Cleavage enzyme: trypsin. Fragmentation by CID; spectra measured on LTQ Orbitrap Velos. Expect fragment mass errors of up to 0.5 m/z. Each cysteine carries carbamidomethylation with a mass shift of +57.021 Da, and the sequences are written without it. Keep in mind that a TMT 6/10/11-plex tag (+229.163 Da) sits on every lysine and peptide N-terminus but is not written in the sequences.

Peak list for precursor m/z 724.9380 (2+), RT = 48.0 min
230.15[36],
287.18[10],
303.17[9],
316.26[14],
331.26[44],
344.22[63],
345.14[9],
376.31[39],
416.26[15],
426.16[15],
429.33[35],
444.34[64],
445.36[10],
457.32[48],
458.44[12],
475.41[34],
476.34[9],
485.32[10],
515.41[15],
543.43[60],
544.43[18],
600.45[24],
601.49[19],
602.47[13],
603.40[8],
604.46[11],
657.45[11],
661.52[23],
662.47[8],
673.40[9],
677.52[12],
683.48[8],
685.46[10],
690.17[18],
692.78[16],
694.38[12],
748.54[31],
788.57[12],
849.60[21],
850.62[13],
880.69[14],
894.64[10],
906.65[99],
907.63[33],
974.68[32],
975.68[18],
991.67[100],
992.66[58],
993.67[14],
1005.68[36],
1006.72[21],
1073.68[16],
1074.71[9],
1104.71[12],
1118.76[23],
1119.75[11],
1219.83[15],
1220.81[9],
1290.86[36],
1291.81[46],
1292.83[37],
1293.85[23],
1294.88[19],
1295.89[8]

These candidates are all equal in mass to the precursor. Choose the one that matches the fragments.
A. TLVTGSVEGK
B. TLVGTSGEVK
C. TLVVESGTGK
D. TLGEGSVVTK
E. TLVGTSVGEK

Answer: B

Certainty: 0.99
Matched peaks: y7 at 906.65 | b2 at 444.34 | b3 at 543.43 | y2-H2O at 457.32 | b1 at 331.26 | y1 at 376.31 | y8 at 1005.68 | y2 at 475.41 | y7 13C at 907.63 | b8 at 974.68 | y5 at 748.54 | b4 at 600.45 | y4 at 661.52 | y9 at 1118.76 | y8 13C at 1006.72 | y6 at 849.60 | b3 13C at 544.43 | b8 13C at 975.68 | b9 at 1073.68 | a3 at 515.41 | y6 13C at 850.62 | b6 at 788.57 | y3 at 604.46 | y9 13C at 1119.75 | b2 13C at 445.36 | y2 13C at 476.34 | b9 13C at 1074.71 | y4 13C at 662.47 | b5-H2O at 683.48